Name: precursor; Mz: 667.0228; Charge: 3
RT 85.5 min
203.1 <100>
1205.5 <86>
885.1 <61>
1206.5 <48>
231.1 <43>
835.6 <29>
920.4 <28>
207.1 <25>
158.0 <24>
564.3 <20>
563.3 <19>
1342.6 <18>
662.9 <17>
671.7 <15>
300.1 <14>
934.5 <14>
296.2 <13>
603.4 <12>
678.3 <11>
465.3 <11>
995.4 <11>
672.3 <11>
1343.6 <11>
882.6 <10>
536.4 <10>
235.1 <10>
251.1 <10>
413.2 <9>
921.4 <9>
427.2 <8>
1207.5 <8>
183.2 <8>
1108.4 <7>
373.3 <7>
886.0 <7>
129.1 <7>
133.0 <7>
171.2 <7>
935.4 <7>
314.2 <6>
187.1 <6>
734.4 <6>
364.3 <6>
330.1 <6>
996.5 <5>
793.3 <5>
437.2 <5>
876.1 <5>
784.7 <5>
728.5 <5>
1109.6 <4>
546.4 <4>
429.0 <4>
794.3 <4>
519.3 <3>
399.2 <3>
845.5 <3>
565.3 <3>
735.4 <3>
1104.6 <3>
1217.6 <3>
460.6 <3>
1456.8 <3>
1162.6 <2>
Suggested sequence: MVVTLIHPIAMDDGLRFA
Confidence: 99%
Modified residues: none; Calculated monoisotopic mass: 1998.0431 Da; Precursor mass error: +1.7 ppm; Bonds covered: 11 of 17; Precursor neutral mass: 1998.047 Da; Specificity: one end was not made by the enzyme; Residues whose order the peaks leave open: T4-L5, A10-M11, G14-A18
Peak annotations: 203.1 [a2], 231.1 [b2], 330.1 [b3], 413.2 [b4-18], 563.3 [y5], 603.4 [y11^2+], 662.9 [y12-18^2+], 671.7 [y12^2+], 678.3 [y6], 728.5 [y13^2+], 793.3 [y7], 835.6 [y15^2+], 876.1 [y16-18^2+], 885.1 [y16^2+], 934.5 [y17^2+], 995.4 [y9], 996.5 [y9 13C], 1108.4 [y10], 1109.6 [y10 13C], 1205.5 [y11], 1206.5 [y11 13C], 1342.6 [y12], 1343.6 [y12 13C]

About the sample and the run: Cleaved with trypsin. The spectra come from Orbitrap Fusion, and fragmentation was by HCD. The fragment scans are low resolution (about ±0.5 m/z).